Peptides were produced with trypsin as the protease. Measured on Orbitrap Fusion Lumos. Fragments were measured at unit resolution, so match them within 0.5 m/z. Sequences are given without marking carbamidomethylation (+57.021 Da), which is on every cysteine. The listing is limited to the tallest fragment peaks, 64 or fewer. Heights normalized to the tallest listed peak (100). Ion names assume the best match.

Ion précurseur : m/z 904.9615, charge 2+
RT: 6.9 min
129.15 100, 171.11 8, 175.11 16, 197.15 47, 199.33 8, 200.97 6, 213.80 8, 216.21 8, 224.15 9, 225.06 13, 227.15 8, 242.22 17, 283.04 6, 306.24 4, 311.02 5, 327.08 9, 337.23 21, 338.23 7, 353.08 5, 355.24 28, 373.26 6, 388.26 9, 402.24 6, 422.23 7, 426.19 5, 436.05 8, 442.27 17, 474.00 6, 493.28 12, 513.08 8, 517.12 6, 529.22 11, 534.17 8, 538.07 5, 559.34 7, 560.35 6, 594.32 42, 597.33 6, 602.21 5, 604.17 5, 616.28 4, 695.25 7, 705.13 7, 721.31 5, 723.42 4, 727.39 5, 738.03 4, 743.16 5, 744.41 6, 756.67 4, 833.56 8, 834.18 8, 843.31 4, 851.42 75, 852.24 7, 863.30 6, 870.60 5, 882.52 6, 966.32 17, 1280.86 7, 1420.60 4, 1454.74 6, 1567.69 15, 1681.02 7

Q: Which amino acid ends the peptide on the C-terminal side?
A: That is arginine (R).

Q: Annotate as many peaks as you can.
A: 175.11 (y1 +R), 436.05 (y3 +FN), 493.28 (y4 +G), 594.32 (y5 +T), 723.42 (y6 +E), 851.42 (y7 +Q), 966.32 (y8 +D), 597.33 (y10^2 +QV), 1454.74 (y13 +SSS), 1567.69 (y14 +I), 242.22 (b2 +KL), 355.24 (b3 +I), 442.27 (b4 +S), 529.22 (b5 +S), 616.28 (b6 +S), 744.41 (b7 +Q), 422.23 (b8^2 +V), 224.15 (b2-H2O), 225.06 (b2-NH3), 337.23 (b3-H2O), 727.39 (b7-NH3), 852.24 (y7 iso1)

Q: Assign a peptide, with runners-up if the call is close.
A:
* KLISSSQVDQETGFNR, probability 0.99

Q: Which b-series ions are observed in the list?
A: b2, b3, b4, b5, b6, b7 and b8.

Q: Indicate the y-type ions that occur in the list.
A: y1, y3, y4, y5, y6, y7, y8, y10, y13 and y14.

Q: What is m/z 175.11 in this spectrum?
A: The m/z 175.11 peak is y1, meaning the last residue (R), charge 1+.

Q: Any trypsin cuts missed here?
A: The number of missed sites is 1: after K1.